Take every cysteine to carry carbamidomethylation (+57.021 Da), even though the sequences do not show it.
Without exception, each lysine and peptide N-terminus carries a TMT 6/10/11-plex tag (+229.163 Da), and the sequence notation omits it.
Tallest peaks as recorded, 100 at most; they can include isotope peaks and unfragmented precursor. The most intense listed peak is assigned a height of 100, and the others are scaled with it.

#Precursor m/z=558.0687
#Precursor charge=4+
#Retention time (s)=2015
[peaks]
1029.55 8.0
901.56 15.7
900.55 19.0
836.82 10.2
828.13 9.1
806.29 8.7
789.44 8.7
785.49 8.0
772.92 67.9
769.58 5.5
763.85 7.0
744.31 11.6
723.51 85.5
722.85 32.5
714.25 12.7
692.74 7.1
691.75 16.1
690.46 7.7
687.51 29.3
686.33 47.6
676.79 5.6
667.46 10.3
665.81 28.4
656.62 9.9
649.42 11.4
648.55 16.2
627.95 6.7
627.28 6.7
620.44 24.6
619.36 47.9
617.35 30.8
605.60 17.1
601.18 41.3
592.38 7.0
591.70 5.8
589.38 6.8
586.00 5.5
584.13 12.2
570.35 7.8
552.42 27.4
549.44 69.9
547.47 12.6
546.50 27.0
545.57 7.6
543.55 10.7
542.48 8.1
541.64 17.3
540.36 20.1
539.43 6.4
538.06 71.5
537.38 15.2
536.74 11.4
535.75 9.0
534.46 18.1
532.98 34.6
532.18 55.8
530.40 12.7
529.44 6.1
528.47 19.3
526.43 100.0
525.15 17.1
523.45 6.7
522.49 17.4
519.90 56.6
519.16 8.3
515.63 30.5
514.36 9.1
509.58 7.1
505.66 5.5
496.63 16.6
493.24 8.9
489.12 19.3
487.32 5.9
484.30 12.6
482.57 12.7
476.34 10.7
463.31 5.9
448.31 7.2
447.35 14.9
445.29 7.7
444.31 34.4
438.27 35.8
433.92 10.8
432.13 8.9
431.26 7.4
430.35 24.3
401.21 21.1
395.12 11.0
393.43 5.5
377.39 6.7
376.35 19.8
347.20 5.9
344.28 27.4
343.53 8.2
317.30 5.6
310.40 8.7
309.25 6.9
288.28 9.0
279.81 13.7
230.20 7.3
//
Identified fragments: b10³⁺ (538.06); y11²⁺ (772.92); y7²⁺ (532.18); y5 (619.36); b4 (686.33); y8²⁺ (601.18); y9³⁺ (444.31); y10²⁺ (722.85); b7²⁺ or y11³⁺ (515.63); y5 M+1 (620.44); b2 (430.35); b3-H2O (540.36); b6 or y13²⁺ (900.55); y4 (522.49); a3 (530.40); b8²⁺ (584.13); y12²⁺ (836.82); y2 (288.28); b10²⁺ (806.29); y5²⁺ (310.40); b7 (1029.55); b5 (785.49); b2 M+1 (431.26); b9²⁺ (627.28); y4 M+1 (523.45); b1 (317.30)
Match: SLQQVDEHSKPPHLR - 0.99
Molecular formula: C92[13C]8H163N27[15N]2O28 | Calculated mass: 2228.2431 Da | Backbone bonds with an ion: 12 of 14 | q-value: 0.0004 | Protein match: Pre-mRNA cleavage complex 2 protein Pcf11 (PCF11, O94913) | Residues: 606-620 | Organism: Homo sapiens | Residues whose order the peaks leave open: P12-H13, L14-R15

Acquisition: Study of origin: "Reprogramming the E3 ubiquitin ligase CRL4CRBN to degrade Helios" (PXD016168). Sample organism: Homo sapiens. Experimental condition: run type: fraction series; strain: Jurkat; material: cells; health: T-cell acute lymphoblastic leukemia cell line; time: 4 hours; tmt channels: vehicle (DMSO) x3, ALV1 1 µM, ALV2 1 µM; fraction: 24. Proteolytic enzyme: trypsin. Measured on Orbitrap Fusion Lumos (CID). Fragment tolerance: 0.5 m/z.